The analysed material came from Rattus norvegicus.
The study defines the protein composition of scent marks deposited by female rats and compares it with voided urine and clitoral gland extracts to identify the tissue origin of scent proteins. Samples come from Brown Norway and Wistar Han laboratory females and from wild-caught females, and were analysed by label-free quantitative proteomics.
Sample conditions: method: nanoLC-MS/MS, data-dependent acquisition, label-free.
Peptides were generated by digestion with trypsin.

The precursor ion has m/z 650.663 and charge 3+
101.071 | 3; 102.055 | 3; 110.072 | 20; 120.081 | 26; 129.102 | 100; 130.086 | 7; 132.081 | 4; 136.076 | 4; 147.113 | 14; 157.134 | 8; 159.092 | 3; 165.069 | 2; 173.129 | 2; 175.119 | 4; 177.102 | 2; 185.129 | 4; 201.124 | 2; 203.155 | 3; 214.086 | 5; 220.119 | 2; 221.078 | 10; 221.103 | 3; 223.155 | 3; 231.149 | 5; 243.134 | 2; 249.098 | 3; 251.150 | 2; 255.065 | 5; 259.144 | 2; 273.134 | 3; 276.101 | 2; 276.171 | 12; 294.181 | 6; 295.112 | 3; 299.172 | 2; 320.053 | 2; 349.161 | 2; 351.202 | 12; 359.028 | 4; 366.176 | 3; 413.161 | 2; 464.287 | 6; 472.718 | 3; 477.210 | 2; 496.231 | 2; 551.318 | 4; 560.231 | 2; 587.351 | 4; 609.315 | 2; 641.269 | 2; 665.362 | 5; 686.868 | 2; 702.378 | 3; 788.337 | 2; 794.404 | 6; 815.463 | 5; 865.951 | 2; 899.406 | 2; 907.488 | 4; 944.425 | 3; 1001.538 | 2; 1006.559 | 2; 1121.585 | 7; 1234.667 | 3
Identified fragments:
- y1 +K, 147.113
- y2 +F, 294.181
- y3 +G, 351.202
- y4 +L, 464.287
- y5 +S, 551.318
- y6 +N, 665.362
- y7 +E, 794.404
- y8 +L, 907.488
- y9 +V, 1006.559
- y10 +D, 1121.585
- y11 +I, 1234.667
- b7, 944.425
- b7^2, 472.718
- y1-NH3, 130.086
- a1, 129.102
- a2, 276.171
- internal SL-CO, 173.129
- internal SL, 201.124
- internal HI-CO, 223.155
- internal LE, 243.134
- internal HI, 251.150
- internal M[Oxidation]Q, 276.101
- internal FM[Oxidation], 295.112
- internal HID, 366.176
- internal M[Oxidation]QH, 413.161
- internal FM[Oxidation]QH, 560.231
- Q immonium, 101.071
- E immonium, 102.055
- H immonium, 110.072
- F immonium, 120.081
What it could be: {"[Carbamidomethyl]-VFM[Oxidation]QHIDVLENSLGFK": "fair", "VFM[Oxidation]QH[Carbamidomethyl]IDVLENSLGFK": "speculative"}
The peaks do not settle the modification site.